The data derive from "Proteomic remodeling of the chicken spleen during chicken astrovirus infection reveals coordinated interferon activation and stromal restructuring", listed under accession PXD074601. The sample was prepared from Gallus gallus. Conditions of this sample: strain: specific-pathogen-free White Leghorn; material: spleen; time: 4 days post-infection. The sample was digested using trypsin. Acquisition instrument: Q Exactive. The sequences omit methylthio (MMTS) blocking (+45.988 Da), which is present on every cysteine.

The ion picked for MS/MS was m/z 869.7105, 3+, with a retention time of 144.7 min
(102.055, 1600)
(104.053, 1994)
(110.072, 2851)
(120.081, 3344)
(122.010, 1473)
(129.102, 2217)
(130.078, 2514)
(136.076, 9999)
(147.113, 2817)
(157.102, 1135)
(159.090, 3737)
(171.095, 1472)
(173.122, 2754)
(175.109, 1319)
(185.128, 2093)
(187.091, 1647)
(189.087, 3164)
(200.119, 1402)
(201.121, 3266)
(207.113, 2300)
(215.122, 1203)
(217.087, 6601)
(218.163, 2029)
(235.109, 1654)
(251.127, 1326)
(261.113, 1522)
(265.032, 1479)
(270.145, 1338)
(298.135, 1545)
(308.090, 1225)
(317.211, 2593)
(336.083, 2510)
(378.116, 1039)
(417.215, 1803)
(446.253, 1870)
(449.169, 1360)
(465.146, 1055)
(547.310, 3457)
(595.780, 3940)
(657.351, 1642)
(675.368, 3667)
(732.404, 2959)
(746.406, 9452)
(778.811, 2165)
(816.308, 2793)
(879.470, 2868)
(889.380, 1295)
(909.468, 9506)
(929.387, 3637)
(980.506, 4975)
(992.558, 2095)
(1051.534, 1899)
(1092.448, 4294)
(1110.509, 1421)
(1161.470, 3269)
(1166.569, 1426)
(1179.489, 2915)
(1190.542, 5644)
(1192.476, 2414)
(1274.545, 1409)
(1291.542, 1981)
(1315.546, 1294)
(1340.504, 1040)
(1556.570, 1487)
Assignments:
y1+ +K	147.113
y5+	547.310
y6+ +Q	675.368
y7+ +A	746.406
y8+ +Y	909.468
y9+ +A	980.506
y10+ +A	1051.534
y11+ +D	1166.569
b7+	816.308
b8+ +L	929.387
b9+ +Y	1092.448
b10+ +S	1179.489
b13+ +LCD	1556.570
y1-H2O+	129.102
y2-NH3+	201.121
y4-NH3++	215.122
y6-H2O+	657.351
b10-H2O+	1161.470
b11-H2O+	1274.545
a2+	189.087
internal-AY-CO	207.113
internal-AY	235.109
internal-CD	265.032
internal-LCD	378.116
internal-SLCD	465.146
immonium E	102.055
immonium M	104.053
immonium H	110.072
immonium Y	136.076
Interpretation: SEMEMAHLYSLCDAAYAQTEVAK [firm, 99%]
Mods: only the fixed ones; Precursor mass error: -2.5 ppm; Bond coverage: 12 of 22; Source protein: Mitochondrial import receptor subunit TOM70 (TOMM70, F1NNH9); Species: Gallus gallus